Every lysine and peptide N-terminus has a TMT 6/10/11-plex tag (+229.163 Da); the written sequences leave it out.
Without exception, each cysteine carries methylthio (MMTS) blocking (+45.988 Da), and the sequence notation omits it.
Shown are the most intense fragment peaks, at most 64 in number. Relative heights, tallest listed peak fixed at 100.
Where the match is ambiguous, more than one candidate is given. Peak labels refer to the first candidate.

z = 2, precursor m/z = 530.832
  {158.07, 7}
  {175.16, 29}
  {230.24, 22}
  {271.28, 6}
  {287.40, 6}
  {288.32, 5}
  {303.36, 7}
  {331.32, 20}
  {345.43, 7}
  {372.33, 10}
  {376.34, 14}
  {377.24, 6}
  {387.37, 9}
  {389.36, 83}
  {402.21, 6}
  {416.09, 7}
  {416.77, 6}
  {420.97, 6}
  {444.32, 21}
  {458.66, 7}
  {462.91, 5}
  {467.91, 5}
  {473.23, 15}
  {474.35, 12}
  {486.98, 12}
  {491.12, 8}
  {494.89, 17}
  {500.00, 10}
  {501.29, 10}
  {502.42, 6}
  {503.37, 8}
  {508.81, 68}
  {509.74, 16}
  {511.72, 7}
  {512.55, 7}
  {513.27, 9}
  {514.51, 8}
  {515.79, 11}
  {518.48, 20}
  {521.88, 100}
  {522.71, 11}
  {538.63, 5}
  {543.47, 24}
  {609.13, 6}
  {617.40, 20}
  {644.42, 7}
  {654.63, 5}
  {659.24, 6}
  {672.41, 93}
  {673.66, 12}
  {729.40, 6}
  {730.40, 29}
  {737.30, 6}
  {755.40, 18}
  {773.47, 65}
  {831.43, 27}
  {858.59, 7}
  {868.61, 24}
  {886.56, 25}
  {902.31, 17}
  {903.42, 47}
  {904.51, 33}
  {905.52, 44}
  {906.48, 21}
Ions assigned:
175.16 y(1) +R
389.36 y(3) +TI
518.48 y(4) +E
617.40 y(5) +V
730.40 y(6) +I
331.32 b(1) +T
444.32 b(2) +I
543.47 b(3) +V
672.41 b(4) +E
773.47 b(5) +T
886.56 b(6) +I
158.07 y(1)-17
271.28 y(2)-17
372.33 y(3)-17
501.29 y(4)-17
755.40 b(5)-18
868.61 b(6)-18
303.36 a(1)
644.42 a(4)
858.59 a(6)
521.88 prec-18^2
Call: TIVETIR
Confidence in the match: about even, 50%
Next best: TLVETIR (about even, 50%)
Precursor neutral mass: 1059.649 Da

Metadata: Organism: Homo sapiens. The digesting enzyme was trypsin. Instrument used: Orbitrap Fusion Lumos. Fragmentation used: CID. Fragments were measured at unit resolution, so match them within 0.5 m/z.